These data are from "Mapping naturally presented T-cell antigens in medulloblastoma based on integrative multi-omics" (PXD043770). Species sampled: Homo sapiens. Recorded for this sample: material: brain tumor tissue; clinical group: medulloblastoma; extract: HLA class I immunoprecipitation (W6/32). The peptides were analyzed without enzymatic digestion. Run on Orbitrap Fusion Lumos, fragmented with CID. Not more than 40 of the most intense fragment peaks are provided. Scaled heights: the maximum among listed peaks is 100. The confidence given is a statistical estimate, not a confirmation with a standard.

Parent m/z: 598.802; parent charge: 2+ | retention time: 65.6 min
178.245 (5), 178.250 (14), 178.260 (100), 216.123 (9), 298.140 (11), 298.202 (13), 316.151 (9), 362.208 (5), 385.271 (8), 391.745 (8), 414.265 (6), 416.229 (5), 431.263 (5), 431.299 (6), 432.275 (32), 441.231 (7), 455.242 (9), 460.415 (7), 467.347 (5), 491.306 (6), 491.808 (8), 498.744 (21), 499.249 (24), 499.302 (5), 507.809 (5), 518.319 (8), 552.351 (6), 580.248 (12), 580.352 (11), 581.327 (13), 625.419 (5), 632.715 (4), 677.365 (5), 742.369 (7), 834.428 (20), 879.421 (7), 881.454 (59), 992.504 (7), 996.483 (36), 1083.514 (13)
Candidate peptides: {"ISDPDTLHIW": "near certain, 99%"}
Modified residues: none | Elemental formula: C55H81N13O17 | Share of listed intensity explained: 39% | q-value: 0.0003 | From protein: Plexin-D1 (PLXND1, Q9Y4D7) | Residues: 1753-1762 | Residues the ladder does not order: P4-L7
Annotation: 455.242 is y3, 881.454 is y7, 441.231 is y7^2, 996.483 is y8, 498.744 is y8^2, 1083.514 is y9, 316.151 is b3, 742.369 is b7, 879.421 is b8, 992.504 is b9, 298.140 is b3-H2O, 677.365 is internal PDTLHI, 499.249 is y8^2 isotope